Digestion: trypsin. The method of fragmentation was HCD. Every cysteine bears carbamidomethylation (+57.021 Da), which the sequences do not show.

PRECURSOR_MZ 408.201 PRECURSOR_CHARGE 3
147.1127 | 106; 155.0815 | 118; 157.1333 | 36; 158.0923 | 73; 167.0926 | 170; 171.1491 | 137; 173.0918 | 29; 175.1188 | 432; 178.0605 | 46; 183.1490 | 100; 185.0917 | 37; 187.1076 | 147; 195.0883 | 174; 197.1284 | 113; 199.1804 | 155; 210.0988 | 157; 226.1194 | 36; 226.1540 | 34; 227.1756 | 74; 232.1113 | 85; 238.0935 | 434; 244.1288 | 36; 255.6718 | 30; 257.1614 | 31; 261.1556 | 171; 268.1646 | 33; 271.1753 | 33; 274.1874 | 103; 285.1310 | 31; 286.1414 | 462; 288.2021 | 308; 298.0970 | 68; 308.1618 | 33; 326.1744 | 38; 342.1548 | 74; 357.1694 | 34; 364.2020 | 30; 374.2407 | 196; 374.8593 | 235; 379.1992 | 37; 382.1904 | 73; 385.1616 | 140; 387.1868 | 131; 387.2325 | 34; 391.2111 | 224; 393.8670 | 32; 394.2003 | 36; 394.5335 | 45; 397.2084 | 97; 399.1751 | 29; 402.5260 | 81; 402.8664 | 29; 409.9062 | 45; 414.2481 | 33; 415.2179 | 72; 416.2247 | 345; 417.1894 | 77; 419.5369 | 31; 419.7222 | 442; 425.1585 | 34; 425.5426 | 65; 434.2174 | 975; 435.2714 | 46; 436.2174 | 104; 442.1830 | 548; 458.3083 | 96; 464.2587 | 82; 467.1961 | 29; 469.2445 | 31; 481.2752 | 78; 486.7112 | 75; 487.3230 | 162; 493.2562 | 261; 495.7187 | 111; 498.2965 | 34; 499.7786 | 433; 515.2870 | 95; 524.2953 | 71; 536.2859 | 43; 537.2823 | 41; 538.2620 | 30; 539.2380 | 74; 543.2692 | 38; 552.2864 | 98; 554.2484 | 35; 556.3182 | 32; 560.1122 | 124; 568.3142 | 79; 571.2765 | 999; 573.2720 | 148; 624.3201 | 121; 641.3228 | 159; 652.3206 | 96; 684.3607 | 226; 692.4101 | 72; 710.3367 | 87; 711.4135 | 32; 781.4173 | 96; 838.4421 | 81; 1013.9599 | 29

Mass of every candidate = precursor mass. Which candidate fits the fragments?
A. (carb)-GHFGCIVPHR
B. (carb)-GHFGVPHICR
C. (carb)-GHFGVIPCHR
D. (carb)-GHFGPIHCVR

Candidate D.

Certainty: firm
Marked peaks: internal-GP 155.0815, y1-NH3 158.0923, y1 175.1188, a2 210.0988, b2 238.0935, y2-NH3 257.1614, internal-GPI 268.1646, y2 274.1874, y4++ 286.1414, internal-HC 298.0970, internal-HFG 342.1548, a3 357.1694, y9+++ 374.8593, b3 385.1616, y6++ 391.2111, prec-NH3+++ 402.5260, y3-NH3 417.1894, y7++ 419.7222, y3 434.2174, b4 442.1830, y8++ 493.2562, b5 539.2380, y4-NH3 554.2484, y4 571.2765, b6 652.3206, y5 684.3607, y6 781.4173, y7 838.4421